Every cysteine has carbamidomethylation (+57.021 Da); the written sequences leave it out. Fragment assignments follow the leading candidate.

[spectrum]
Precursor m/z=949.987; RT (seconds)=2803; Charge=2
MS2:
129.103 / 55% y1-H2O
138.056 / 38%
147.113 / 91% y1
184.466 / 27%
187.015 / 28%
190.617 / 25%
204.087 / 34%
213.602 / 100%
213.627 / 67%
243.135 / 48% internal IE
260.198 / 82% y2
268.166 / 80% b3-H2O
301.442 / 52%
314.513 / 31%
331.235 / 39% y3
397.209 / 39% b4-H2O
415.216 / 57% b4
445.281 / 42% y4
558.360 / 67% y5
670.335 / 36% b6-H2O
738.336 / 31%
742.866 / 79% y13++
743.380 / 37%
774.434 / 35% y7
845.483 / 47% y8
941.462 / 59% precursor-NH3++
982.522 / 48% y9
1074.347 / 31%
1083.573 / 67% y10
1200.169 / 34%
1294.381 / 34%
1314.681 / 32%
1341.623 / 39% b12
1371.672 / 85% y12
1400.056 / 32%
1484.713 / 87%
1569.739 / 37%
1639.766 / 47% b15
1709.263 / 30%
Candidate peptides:
1. ATIELCQTHATDINALK 99%
Chemical formula: C80H135N23O28S
Calculated monoisotopic mass: 1897.9568 Da
Matched intensity: 59%
Measured neutral mass: 1897.959 Da
Residues whose order the peaks leave open: A1-E4, C6-Q7, T11-D12

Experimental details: Sample origin: Danio rerio. Conditions of this sample: material: gastrointestinal tract. Digestion enzyme: trypsin. The mass spectrometer used was Q Exactive HF, with HCD as the fragmentation method.